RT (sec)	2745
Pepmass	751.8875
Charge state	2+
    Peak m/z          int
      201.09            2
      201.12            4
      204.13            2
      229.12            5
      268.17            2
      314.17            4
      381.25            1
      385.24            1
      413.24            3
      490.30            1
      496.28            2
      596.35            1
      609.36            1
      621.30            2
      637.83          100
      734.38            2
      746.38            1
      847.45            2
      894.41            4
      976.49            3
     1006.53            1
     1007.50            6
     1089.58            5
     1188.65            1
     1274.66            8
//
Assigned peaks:
y12(2+)	637.83
y12	1274.66
y9	1007.50
b2	229.12
y8	894.41
a2	201.12
int(PGI)	268.17
y6	621.30
b5	496.28
y2	204.13
y7	734.38
b6	609.36
int(PGIL)	381.25
Call: VEPGILC[Carbamidomethyl]LSSGWGK (confidence 90%)
PTMs: carbamidomethylation on C7; Calculated monoisotopic mass: 1501.7599 Da; Precursor error: +0.4 ppm; Cleavages seen: 6 of 13

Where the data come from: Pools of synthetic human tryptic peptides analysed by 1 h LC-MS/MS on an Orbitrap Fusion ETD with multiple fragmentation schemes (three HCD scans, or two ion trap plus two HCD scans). The sample: run type: standard. Fragmentation technique: HCD. Origin: chemical peptide synthesis.